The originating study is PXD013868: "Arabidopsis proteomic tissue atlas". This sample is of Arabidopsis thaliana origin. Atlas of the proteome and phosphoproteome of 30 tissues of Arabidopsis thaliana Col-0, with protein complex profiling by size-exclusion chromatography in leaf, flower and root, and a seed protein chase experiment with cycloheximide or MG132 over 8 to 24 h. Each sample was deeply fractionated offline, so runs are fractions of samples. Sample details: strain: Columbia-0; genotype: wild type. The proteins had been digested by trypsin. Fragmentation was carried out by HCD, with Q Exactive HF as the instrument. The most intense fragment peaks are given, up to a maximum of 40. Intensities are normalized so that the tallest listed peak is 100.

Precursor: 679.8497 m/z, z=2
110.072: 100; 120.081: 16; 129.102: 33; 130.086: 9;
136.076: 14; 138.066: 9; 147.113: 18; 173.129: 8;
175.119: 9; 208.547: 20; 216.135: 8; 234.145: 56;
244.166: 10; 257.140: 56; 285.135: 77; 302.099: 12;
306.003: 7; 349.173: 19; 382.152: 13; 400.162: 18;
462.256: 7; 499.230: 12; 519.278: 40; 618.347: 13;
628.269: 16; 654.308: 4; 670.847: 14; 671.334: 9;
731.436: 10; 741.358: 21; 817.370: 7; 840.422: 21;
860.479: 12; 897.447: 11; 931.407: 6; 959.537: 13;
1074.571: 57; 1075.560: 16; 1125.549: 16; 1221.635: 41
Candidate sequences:
1) HFDVELVGLDSK 0.99
Molecular formula: C61H95N15O20 | Theoretical neutral mass: 1357.6878 Da | Error: -2.2 ppm | Share of listed intensity explained: 86% | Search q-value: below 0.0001 | Observed mass: 1357.685 Da
Peak annotations: 147.113: y1; 234.145: y2; 349.173: y3; 462.256: y4; 519.278: y5; 618.347: y6; 731.436: y7; 860.479: y8; 959.537: y9; 1074.571: y10; 1221.635: y11; 285.135: b2; 400.162: b3; 499.230: b4; 628.269: b5; 741.358: b6; 840.422: b7; 897.447: b8; 1125.549: b10; 129.102: y1-H2O; 130.086: y1-NH3; 216.135: y2-H2O; 382.152: b3-H2O; 257.140: a2; 670.847: parent-H2O 2+; 671.334: parent-NH3 2+; 110.072: Imm-H; 120.081: Imm-F